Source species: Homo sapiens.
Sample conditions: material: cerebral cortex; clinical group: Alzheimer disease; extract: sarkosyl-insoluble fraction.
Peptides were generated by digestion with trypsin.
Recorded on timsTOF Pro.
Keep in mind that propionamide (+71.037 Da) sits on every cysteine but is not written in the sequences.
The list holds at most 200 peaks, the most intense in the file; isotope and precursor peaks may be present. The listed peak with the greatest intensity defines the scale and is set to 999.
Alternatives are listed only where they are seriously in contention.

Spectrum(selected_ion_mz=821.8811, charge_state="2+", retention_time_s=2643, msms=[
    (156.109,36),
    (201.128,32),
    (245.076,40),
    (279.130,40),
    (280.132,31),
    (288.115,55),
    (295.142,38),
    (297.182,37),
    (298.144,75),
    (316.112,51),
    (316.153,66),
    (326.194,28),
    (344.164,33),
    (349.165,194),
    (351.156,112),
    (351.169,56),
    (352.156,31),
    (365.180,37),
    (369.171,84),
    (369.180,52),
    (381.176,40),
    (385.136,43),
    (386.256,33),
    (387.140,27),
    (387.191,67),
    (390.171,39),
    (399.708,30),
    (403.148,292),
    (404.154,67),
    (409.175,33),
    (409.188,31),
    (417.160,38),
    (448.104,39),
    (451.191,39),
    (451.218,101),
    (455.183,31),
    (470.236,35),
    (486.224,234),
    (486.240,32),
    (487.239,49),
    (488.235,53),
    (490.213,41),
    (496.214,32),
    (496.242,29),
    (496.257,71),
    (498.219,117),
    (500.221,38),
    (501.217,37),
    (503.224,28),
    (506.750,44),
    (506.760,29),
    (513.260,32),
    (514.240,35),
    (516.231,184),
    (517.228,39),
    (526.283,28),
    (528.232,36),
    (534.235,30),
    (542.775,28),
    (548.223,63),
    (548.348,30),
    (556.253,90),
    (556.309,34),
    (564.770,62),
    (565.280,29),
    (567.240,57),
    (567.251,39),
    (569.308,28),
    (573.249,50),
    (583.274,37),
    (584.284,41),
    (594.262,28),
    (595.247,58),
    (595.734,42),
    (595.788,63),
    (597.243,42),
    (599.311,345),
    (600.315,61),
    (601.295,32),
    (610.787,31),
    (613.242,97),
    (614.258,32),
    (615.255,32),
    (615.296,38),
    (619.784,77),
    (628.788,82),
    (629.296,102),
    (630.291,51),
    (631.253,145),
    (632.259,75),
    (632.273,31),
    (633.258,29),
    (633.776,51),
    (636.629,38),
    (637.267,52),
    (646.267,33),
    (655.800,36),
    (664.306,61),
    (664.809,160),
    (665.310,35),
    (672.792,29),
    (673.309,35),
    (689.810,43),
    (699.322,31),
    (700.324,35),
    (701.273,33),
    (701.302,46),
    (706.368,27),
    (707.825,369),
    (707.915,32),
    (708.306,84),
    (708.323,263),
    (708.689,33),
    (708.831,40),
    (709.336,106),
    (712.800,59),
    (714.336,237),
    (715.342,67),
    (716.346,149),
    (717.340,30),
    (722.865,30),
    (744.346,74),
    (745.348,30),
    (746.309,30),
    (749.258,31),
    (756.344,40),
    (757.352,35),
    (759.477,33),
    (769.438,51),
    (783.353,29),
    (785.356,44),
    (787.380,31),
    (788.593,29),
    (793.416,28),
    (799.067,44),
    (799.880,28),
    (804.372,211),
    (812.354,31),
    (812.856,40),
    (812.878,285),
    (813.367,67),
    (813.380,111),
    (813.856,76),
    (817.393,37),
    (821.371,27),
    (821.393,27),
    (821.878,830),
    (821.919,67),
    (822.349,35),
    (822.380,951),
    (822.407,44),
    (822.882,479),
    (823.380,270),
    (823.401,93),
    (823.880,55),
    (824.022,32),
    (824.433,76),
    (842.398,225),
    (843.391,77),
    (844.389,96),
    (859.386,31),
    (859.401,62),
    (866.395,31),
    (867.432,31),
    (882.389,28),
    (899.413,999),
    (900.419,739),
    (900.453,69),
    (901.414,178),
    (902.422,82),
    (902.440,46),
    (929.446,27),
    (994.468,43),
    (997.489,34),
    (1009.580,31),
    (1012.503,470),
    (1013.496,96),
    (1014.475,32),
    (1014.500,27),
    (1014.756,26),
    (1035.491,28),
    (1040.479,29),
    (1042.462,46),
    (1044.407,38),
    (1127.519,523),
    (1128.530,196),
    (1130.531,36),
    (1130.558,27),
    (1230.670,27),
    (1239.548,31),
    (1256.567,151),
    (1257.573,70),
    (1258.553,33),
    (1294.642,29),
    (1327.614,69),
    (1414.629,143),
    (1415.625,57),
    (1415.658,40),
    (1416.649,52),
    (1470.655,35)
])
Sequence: EVSAEDLGGADLHCR, probability 99%
Chemical formula: C66H107N21O26S
Precursor error: +3.6 ppm
Cleavages seen: 11 of 14
From protein: Methylcrotonoyl-CoA carboxylase beta chain, mitochondrial (MCCC2, Q9HCC0)
Position in protein: 254-268
Organism: Homo sapiens
Cleavage: one end was not made by the enzyme
Peak identities: 245.08 int ED | 298.14 b3-H2O | 316.11 int AED | 316.15 b3 | 349.17 y2 | 369.18 b4-H2O | 387.19 b4 | 403.15 int SAED | 404.15 int SAED iso1 | 486.22 y3 | 488.24 a5 | 498.22 b5-H2O | 506.75 y9++ | 516.23 b5 | 599.31 y4 | 600.32 y4 iso1 | 613.24 b6-H2O | 619.78 y11-H2O++ | 628.79 y11++ | 629.30 y11++ iso1 | 631.25 b6 | 632.26 b6 iso1 | 633.26 b6 iso2 | 655.80 y12-NH3++ | 664.31 y12++ | 699.32 y13-NH3++ | 707.83 y13++ | 708.32 y13++ iso1 | 708.83 y13++ iso2 | 714.34 y5 | 715.34 y5 iso1 | 716.35 a7 | 744.35 b7 | 745.35 b7 iso1 | 783.35 b8-H2O | 812.88 prec-H2O++ | 813.37 prec-NH3++ | 813.38 prec-H2O++ iso1 | 821.88 prec++ | 822.38 prec++ iso1 | 822.88 prec++ iso2 | 823.38 prec++ iso3 | 842.40 y7 | 882.39 y8-NH3 | 899.41 y8 | 900.42 y8 iso1 | 901.41 y8 iso2 | 902.42 y8 iso3 | 1012.50 y9 | 1127.52 y10 | 1128.53 y10 iso1 | 1239.55 y11-NH3 | 1256.57 y11 | 1257.57 y11 iso1 | 1327.61 y12 | 1414.63 y13 | 1415.63 y13 iso1